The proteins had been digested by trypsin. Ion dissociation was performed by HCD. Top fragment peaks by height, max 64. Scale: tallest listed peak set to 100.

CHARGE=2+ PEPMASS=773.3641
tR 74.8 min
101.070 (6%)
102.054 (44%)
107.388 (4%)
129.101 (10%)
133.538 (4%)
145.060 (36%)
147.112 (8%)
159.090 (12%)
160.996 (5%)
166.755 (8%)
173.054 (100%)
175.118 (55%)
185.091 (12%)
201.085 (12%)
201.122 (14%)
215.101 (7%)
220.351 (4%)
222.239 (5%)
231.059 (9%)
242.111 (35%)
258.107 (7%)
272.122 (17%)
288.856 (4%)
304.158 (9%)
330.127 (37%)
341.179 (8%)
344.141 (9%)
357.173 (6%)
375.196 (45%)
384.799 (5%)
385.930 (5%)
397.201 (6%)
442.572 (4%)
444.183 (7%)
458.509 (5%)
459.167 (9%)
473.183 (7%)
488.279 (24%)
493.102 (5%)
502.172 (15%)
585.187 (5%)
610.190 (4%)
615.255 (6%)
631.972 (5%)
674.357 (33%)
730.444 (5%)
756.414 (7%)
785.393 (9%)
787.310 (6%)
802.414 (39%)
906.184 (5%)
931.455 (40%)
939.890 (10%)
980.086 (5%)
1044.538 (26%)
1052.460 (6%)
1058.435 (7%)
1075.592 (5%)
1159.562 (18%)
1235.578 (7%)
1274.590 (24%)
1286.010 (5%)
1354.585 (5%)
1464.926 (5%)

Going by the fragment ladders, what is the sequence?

The 2+ precursor ion, m/z 773.3641, has neutral mass 1544.714 Da.

y ions, from the C-terminus, starting at water plus a proton (19.018):
y1 175.118: +156.100 = R
y2 304.158: +129.040 = E
y3 375.196: +71.038 = A
y4 488.279: +113.083 = L/I
y5 674.357: +186.078 = W
y6 802.414: +128.057 = Q
y7 931.455: +129.041 = E
y8 1044.538: +113.083 = L/I
y9 1159.562: +115.024 = D
y10 1274.590: +115.028 = D
How far from the last y ion to MH+? 271.13 = a gap consistent with D + R

The b series goes from the N-terminus, and its starting value is a proton (1.007):
b? 173.054: +172.047 = a gap consistent with D + G
b? 272.122: +99.068 = V
b? 502.172: +230.050 = perhaps D + D
b? 615.255: +113.083 = L/I
b? 1058.435: +443.180 = a stretch that the mass alone does not identify

What the steps support is <gap 172.047>VDDLEQWLAER; they leave the rest open. I and L are not distinguished.

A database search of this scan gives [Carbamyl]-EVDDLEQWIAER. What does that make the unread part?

[Carbamyl]-E weighs 172.048, for the gap of 172.047.
The peptide's calculated mass is 1544.711 Da.

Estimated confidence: near certain, 99%
Peak assignments:
y1 +R: 175.118
y2 +E: 304.158
y3 +A: 375.196
y4 +I: 488.279
y5 +W: 674.357
y6 +Q: 802.414
y7 +E: 931.455
y8 +L: 1044.538
y9 +D: 1159.562
y10 +D: 1274.590
b1 +[Carbamyl]-E: 173.054
b2 +V: 272.122
b4 +DD: 502.172
b5 +L: 615.255
b8 +EQW: 1058.435
y6-NH3: 785.393
a1: 145.060
AE internal: 201.085
VD internal: 215.101
DD internal: 231.059
EQ internal: 258.107
VDD internal: 330.127
DDL internal: 344.141
EQW internal: 444.183
DDLE internal: 473.183
immonium Q: 101.070
immonium E: 102.054
immonium W: 159.090